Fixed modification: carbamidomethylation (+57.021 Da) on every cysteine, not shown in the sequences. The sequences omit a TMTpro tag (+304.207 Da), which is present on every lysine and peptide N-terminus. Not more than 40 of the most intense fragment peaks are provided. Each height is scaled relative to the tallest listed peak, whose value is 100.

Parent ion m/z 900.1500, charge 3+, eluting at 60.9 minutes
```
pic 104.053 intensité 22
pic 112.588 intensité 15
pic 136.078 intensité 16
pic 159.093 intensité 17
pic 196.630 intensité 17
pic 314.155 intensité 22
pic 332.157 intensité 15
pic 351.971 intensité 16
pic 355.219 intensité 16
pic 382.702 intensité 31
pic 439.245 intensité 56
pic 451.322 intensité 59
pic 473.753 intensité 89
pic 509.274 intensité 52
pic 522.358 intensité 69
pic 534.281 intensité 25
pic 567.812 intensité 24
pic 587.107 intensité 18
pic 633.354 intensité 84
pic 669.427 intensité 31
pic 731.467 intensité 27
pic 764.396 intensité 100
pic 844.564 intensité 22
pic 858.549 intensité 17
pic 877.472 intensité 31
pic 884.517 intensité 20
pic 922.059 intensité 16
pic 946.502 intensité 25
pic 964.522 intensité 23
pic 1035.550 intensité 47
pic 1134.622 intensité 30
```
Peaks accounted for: 451.322 = y1 +K, 522.358 = y2 +A, 669.427 = y3 +F, 884.517 = y5 +TN, 534.281 = b2 +ND, 633.354 = b3 +V, 764.396 = b4 +M, 877.472 = b5 +L, 964.522 = b6 +S, 1035.550 = b7 +A, 1134.622 = b8 +V, 946.502 = b6-H2O, 104.053 = imm. M, 136.078 = imm. Y, 159.093 = imm. W
Plausible peptides:
#1 NDVMLSAVVMTYWTNFAK (almost certain)
Formula: C111[13C]14H194N24[15N]4O33S2; Monoisotopic mass: 2697.4156 Da; Error: +4.7 ppm; Intensity explained: 57%; Neutral mass: 2697.428 Da

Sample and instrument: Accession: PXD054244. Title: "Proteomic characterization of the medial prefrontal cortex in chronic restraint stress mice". In terms of species, the sample is from Mus musculus. The sample: material: medial prefrontal cortex. The proteins underwent trypsin digestion. Source instrument: Orbitrap Fusion Lumos.